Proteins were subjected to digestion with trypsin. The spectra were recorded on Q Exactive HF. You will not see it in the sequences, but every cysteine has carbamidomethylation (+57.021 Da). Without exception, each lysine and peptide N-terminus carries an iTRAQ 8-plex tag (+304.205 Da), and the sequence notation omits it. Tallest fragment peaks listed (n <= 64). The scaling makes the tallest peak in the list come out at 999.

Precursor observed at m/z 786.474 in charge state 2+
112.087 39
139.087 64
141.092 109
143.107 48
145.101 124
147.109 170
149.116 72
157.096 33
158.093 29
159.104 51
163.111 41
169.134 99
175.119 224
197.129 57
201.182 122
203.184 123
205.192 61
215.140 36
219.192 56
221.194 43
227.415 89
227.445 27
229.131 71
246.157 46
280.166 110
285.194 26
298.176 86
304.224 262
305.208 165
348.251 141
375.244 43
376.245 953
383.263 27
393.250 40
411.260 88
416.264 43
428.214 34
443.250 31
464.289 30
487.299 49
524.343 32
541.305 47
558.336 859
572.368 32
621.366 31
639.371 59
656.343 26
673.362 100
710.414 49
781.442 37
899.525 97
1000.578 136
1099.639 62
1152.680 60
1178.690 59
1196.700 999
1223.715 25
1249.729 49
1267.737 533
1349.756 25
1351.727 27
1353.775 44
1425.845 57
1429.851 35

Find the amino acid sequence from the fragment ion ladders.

Converting the precursor at m/z 786.474 (2+) to neutral mass gives 1570.933 Da.

y series read C-terminus first; origin at water plus a proton (19.018):
y1 175.119: +156.101 = R
y2 246.157: +71.038 = A
y4 416.264: +170.107 = a gap (could be A + V, or G + L/I, in either order)
y5 487.299: +71.035 = A
y6 558.336: +71.037 = A
y7 673.362: +115.026 = D
y9 899.525: +226.163 = perhaps L/I + L/I
y10 1000.578: +101.053 = T
y11 1099.639: +99.061 = V
y12 1196.700: +97.061 = P
Subtracting the last y ion from MH+: 375.24 = A with the terminal +304.21

b series (read from the N-terminus; start 1.007, a proton):
b1 376.245: +375.238 = A with the terminal +304.21
b3 572.368: +196.123 = a gap (could be P + V, in either order)

That gives APVT{226.163}DAA{170.107}AR; these steps do not settle the rest.

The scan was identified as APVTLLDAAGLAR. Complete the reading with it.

Gap 226.163 -> LL (226.168)
Gap 170.107 -> GL (170.106)
Peptide mass: 1570.935 Da (calculated).

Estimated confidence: confident, 99%
Annotation:
175.119: y1
246.157: y2
416.264: y4
487.299: y5
558.336: y6
673.362: y7
899.525: y9
1000.578: y10
1099.639: y11
1196.700: y12
376.245: b1
572.368: b3
158.093: y1-NH3
229.131: y2-NH3
541.305: y6-NH3
656.343: y7-NH3
1178.690: y12-H2O
348.251: a1
169.134: PV-CO internal
197.129: PV internal
215.140: TL internal
280.166: PVT-H2O internal
298.176: PVT internal
411.260: PVTL internal
443.250: TLLD internal
524.343: PVTLL internal
639.371: PVTLLD internal
112.087: immonium R-NH3